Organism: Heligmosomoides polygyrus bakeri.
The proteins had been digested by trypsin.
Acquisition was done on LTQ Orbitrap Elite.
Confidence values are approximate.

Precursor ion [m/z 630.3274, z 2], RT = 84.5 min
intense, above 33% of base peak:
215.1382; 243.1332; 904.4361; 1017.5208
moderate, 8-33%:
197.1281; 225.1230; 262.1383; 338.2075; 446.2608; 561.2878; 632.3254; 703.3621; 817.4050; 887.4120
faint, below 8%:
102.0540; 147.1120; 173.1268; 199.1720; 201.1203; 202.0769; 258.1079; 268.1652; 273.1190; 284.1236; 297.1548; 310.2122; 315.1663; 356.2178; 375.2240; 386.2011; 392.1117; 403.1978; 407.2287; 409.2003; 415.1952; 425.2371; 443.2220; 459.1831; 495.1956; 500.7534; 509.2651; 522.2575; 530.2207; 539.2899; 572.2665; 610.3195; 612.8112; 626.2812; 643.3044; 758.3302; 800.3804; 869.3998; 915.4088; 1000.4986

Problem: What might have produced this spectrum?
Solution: ELISNAADALDK (99%)

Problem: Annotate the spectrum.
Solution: 904.4361 y9, 215.1382 a2, 243.1332 b2, 1017.5208 y10, 817.4050 y8, 632.3254 y6, 703.3621 y7, 446.2608 y4, 561.2878 y5, 225.1230 b2-H2O, 262.1383 y2, 338.2075 b3-H2O, 887.4120 y9-NH3, 375.2240 y3, 356.2178 b3, 610.3195 b6-H2O, 425.2371 b4-H2O, 509.2651 y10++, 147.1120 y1, 273.1190 SNA internal, 500.7534 y10-NH3++, 800.3804 y8-NH3, 1000.4986 y10-NH3, 315.1663 ISN internal, 386.2011 ISNA internal, 102.0540 a1, 258.1079 AAD internal, 297.1548 ISN-H2O internal